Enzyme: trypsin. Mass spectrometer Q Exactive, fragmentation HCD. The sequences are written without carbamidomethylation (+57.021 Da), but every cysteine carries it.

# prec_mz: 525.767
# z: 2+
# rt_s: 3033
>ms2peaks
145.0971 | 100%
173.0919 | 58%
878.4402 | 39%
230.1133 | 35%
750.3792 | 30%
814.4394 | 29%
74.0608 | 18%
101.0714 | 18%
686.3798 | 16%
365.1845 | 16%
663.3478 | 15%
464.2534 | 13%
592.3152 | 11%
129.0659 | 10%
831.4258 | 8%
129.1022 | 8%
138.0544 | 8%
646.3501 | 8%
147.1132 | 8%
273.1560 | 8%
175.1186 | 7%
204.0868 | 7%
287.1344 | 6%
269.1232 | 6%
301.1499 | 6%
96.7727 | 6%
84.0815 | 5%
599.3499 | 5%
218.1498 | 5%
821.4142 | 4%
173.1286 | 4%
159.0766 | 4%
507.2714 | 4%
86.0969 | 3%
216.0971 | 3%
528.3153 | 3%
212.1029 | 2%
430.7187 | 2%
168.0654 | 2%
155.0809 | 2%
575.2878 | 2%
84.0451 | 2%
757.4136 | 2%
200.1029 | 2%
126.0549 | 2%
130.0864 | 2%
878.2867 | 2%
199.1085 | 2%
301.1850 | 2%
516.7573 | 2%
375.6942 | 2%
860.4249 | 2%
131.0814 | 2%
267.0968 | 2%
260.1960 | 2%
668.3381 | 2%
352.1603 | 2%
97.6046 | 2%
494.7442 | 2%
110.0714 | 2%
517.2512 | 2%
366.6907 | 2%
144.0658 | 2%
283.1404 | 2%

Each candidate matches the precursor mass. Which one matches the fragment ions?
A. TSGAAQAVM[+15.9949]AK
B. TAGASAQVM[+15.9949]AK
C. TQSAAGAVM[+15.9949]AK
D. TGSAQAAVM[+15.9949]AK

Choose B, TAGASAQVM[+15.9949]AK. Matched b and y ions by option: 5 for A, 13 for B, 8 for C and 5 for D.

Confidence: 99%
Labelled peaks: a(2) (145.0971), b(2) (173.0919), y(9) (878.4402), b(3) (230.1133), y(7) (750.3792), y(9)-CH4SO (814.4394), a(1) (74.0608), imm(Q) (101.0714), y(7)-CH4SO (686.3798), y(3) (365.1845), y(6) (663.3478), y(4) (464.2534), y(5) (592.3152), int(AG) (129.0659), y(1)-H2O (129.1022), y(1) (147.1132), a(4) (273.1560), int(SAQ) (287.1344), int(SAQ-H2O) (269.1232), b(4) (301.1499), imm(K-NH3) (84.0815), y(6)-CH4SO (599.3499), y(2) (218.1498), y(8) (821.4142), int(AS) (159.0766), int(GAS) (216.0971), y(5)-CH4SO (528.3153), b(3)-H2O (212.1029), y(9)-H2O^2 (430.7187), b(2)-H2O (155.0809), y(5)-NH3 (575.2878), imm(Q-NH3) (84.0451), int(AQ) (200.1029), y(1)-NH3 (130.0864), y(3)-CH4SO (301.1850), precursor-H2O^2 (516.7573), y(7)^2 (375.6942), y(9)-H2O (860.4249), int(AS-CO) (131.0814), b(8)-H2O (668.3381), precursor-NH3^2 (517.2512), y(7)-H2O^2 (366.6907), b(4)-H2O (283.1404)